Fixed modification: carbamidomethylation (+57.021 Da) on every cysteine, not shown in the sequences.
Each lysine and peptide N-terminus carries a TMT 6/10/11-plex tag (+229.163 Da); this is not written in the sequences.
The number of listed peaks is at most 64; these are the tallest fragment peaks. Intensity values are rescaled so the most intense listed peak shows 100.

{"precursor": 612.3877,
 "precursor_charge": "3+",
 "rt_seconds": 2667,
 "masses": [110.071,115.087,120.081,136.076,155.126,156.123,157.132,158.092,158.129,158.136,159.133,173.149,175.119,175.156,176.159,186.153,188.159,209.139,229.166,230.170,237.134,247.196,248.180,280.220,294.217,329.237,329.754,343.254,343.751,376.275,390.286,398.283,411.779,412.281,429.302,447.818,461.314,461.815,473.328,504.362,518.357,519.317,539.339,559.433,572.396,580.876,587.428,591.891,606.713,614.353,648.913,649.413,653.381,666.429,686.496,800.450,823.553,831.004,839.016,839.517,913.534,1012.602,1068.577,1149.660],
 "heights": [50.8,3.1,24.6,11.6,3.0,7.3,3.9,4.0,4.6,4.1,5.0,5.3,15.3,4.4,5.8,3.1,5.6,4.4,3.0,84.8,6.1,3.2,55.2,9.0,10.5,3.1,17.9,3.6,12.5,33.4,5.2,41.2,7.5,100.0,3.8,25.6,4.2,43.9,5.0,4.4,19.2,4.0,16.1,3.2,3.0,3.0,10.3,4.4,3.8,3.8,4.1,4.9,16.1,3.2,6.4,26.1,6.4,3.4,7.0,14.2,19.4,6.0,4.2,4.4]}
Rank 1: KVHVIFNYK (almost certain)
PTMs: only the fixed ones; Monoisotopic mass: 1834.1438 Da; Bonds covered: 8 of 8; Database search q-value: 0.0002; Observed mass: 1834.141 Da
Peaks accounted for:
mz,ion
376.275,y1
539.339,y2
653.381,y3
800.450,y4
913.534,y5
1012.602,y6
1149.660,y7
587.428,b1
294.217,b1++
686.496,b2
343.751,b2++
823.553,b3
412.281,b3++
461.815,b4++
518.357,b5++
591.891,b6++
648.913,b7++
559.433,a1
606.713,precursor-NH3+++
209.139,int(VH-CO)
237.134,int(VH)
110.071,Imm-H
120.081,Imm-F
136.076,Imm-Y
230.170,cleaved tag
649.413,b7++ iso1

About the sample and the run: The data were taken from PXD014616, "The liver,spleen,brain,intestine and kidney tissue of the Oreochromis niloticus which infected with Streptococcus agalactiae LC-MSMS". The sample was prepared from Oreochromis niloticus niloticus. Digestion was done with trypsin. MS instrument: Q Exactive | fragmentation: HCD.